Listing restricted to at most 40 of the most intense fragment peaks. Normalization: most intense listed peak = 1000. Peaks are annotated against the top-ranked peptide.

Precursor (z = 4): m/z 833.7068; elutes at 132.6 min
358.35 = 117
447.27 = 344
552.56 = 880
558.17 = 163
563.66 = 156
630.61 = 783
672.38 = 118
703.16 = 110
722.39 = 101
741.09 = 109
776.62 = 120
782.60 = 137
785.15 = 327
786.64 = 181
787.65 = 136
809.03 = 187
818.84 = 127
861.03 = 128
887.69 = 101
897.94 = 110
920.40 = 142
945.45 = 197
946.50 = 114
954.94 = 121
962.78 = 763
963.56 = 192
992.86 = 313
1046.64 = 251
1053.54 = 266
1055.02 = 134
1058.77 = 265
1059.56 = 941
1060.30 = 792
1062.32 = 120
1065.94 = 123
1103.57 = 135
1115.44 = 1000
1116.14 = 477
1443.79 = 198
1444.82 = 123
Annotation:
ion	m/z
y2	447.27
y6	1103.57
y6++	552.56
y13++	945.45
y13+++	630.61
y20+++	887.69
b3	558.17
b4	672.38
b5	785.15
b11	1443.79
b11++	722.39
b16++	992.86
b18++	1115.44
b22+++	962.78
b11 iso1	1444.82
First choice: [TMT6plex]-QISNLQQSISDAEQRGEN[Deamidated]ALK[TMT6plex]DAK[TMT6plex] (0.85)
PTMs: a TMT 6/10/11-plex tag on the N-terminus, deamidation on N18, a TMT 6/10/11-plex tag on K21 and a TMT 6/10/11-plex tag on K24
Theoretical neutral mass: 3330.7988 Da
Explained intensity: 50%
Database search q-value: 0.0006
Source protein: Keratin, type II cytoskeletal 1 (KRT1, P04264)
Residues: 418-441
Observed mass: 3330.798 Da

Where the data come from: The sample was prepared from Homo sapiens. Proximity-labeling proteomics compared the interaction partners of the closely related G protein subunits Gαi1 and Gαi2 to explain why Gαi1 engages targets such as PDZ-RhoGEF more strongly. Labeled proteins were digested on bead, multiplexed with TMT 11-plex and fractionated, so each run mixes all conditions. Proteolysis: trypsin. Instrument: Orbitrap Fusion (fragmentation by CID). Low-resolution MS/MS; allow 0.5 m/z on fragment masses.